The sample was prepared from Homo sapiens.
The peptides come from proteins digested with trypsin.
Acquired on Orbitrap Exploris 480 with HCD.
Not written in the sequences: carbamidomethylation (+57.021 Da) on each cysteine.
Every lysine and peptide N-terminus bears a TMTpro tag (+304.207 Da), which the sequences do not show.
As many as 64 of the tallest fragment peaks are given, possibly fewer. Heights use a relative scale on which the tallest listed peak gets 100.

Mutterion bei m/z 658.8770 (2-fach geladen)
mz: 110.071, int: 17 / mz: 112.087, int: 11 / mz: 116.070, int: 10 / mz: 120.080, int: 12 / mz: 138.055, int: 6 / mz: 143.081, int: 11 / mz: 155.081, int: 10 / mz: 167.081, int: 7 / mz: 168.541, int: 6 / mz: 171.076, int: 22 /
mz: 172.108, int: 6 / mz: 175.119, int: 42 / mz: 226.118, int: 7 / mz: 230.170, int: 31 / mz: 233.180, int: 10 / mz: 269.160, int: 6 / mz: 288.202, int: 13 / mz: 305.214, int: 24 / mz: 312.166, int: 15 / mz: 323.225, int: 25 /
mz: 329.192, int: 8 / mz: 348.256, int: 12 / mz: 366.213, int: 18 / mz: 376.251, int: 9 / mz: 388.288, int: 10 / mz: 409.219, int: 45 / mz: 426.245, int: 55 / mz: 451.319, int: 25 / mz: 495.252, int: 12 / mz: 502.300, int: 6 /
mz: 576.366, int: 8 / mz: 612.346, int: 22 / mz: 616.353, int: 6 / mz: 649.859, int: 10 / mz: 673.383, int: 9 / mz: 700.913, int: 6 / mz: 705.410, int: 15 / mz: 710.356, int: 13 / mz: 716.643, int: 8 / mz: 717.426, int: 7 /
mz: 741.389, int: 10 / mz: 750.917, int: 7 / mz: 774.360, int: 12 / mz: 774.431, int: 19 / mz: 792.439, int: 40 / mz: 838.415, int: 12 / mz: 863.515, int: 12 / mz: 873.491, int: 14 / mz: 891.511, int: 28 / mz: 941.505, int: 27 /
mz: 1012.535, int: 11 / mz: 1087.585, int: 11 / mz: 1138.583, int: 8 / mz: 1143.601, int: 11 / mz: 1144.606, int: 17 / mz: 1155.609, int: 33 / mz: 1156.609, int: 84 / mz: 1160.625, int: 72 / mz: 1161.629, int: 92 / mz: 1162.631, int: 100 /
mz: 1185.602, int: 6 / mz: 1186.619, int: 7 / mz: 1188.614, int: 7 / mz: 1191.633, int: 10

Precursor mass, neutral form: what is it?
It comes to 1315.739 Da, via (m/z − 1.00728) × 2.

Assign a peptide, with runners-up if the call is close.
ASLESVPPGR, 99%

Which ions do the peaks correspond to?
112.09: imm R-NH3, 175.12: y1, 305.21: intact tag, 312.17: y3-NH3, 329.19: y3, 348.26: a1, 376.25: b1, 409.22: y4-NH3, 426.25: y4, 576.37: b3, 612.35: y6, 705.41: b4, 741.39: y7, 774.43: b5-H2O, 792.44: b5, 863.52: a6, 873.49: b6-H2O, 891.51: b6, 941.51: y9

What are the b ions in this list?
b1, b3, b4, b5 and b6.

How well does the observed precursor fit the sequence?
The expected m/z is 658.8783, making the error -2.0 ppm.

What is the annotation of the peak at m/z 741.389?
The ion at m/z 741.389 is y7, corresponding to the last 7 residues (ESVPPGR), charge 1+.